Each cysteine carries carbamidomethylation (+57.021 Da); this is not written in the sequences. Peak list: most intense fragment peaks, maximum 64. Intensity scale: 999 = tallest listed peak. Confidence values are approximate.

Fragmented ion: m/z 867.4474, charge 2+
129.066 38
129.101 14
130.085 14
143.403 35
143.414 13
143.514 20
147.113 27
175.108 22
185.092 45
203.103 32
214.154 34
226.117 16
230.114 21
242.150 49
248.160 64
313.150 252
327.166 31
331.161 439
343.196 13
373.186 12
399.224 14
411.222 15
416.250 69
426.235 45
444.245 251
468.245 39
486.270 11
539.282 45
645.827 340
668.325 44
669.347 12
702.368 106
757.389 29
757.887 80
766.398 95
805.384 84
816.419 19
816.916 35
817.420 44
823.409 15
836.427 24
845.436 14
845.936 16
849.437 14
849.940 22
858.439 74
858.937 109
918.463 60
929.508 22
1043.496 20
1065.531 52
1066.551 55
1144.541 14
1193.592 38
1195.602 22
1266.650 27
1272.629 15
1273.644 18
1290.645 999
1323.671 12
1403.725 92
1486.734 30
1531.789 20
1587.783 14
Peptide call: TTQLPQFLHEAGYTK
Assignment confidence: 99%
Other candidates: none
PTMs: none
Formula: C79H120N20O24
Precursor mass error: +1.0 ppm
Matched intensity: 93%
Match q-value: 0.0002
Protein match: Pre-mRNA-splicing factor ATP-dependent RNA helicase-like protein cdc28 (cdc28, Q10752)
Taxon: Schizosaccharomyces pombe
Neutral mass: 1732.880 Da
Stretches of unproven order: none
Explained peaks: y1 (147.113), y2 (248.160), y3 (411.222), y4 (468.245), y5 (539.282), y6 (668.325), y7 (805.384), y8 (918.463), y9 (1065.531), y10 (1193.592), y11 (1290.645), y11^2 (645.827), y12 (1403.725), y12^2 (702.368), y13 (1531.789), y13^2 (766.398), y14^2 (816.916), b2 (203.103), b3 (331.161), b4 (444.245), b7 (816.419), b8 (929.508), b10 (1195.602), b11 (1266.650), b12 (1323.671), b13 (1486.734), b14 (1587.783), y1-H2O (129.101), y1-NH3 (130.085), y11-H2O (1272.629), y13-H2O^2 (757.389), y13-NH3^2 (757.887), b2-H2O (185.092), b3-H2O (313.150), b4-H2O (426.235), a2 (175.108), a4 (416.250), prec-H2O^2 (858.439), prec-NH3^2 (858.937), int(AG) (129.066), int(QL-CO) (214.154), int(PQ) (226.117), int(TQ) (230.114), int(QL) (242.150), int(TQL) (343.196), int(PQF) (373.186), int(LPQF) (486.270), y14^2 13C (817.420), y11-H2O 13C (1273.644)

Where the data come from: Organism: Schizosaccharomyces pombe. For digestion, trypsin was used. Instrument: LTQ Orbitrap Elite; fragmentation: HCD.